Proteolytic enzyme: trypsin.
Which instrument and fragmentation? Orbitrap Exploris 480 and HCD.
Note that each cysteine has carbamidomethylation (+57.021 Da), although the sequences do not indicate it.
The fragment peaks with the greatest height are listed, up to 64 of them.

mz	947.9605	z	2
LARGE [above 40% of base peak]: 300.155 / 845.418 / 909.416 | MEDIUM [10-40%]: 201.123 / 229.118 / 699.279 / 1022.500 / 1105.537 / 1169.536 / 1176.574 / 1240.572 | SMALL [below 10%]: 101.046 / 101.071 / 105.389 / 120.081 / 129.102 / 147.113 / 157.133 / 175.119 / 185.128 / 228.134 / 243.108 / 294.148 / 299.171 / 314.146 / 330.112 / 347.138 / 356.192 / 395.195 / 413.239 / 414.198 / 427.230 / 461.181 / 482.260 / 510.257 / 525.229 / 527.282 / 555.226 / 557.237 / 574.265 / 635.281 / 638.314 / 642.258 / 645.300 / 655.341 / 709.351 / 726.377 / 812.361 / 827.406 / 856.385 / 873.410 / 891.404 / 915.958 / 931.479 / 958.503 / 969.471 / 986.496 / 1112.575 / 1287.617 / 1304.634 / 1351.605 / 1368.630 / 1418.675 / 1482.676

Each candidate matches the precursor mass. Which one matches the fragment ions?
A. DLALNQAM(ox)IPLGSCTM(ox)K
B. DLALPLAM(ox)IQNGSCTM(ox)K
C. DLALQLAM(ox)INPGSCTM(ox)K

Which one? A, DLALNQAM(ox)IPLGSCTM(ox)K.

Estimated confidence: near certain
Identified fragments: 101.07 = imm(Q) | 129.10 = y1-H2O | 147.11 = y1 | 157.13 = internal-LA-CO | 185.13 = internal-LA | 201.12 = a2 | 228.13 = internal-LN | 229.12 = b2 | 243.11 = internal-NQ | 294.15 = y2 | 299.17 = internal-ALN | 300.16 = b3 | 314.15 = internal-NQA | 347.14 = internal-QAM(ox) | 356.19 = internal-LNQ | 395.20 = y3 | 413.24 = b4 | 427.23 = internal-ALNQ | 461.18 = internal-NQAM(ox) | 510.26 = b5-NH3 | 527.28 = b5 | 555.23 = y4 | 635.28 = y6-CH4SO | 638.31 = b6-NH3 | 642.26 = y5 | 655.34 = b6 | 699.28 = y6 | 709.35 = b7-NH3 | 726.38 = b7 | 812.36 = y7 | 845.42 = a8 | 856.39 = b8-NH3 | 873.41 = b8 | 891.40 = y8-H2O | 909.42 = y8 | 915.96 = p-CH4SO²⁺ | 958.50 = a9 | 969.47 = b9-NH3 | 986.50 = b9 | 1022.50 = y9 | 1105.54 = y10-CH4SO | 1169.54 = y10 | 1176.57 = y11-CH4SO | 1240.57 = y11 | 1304.63 = y12-CH4SO | 1351.61 = y12-NH3 | 1368.63 = y12 | 1418.68 = y13-CH4SO | 1482.68 = y13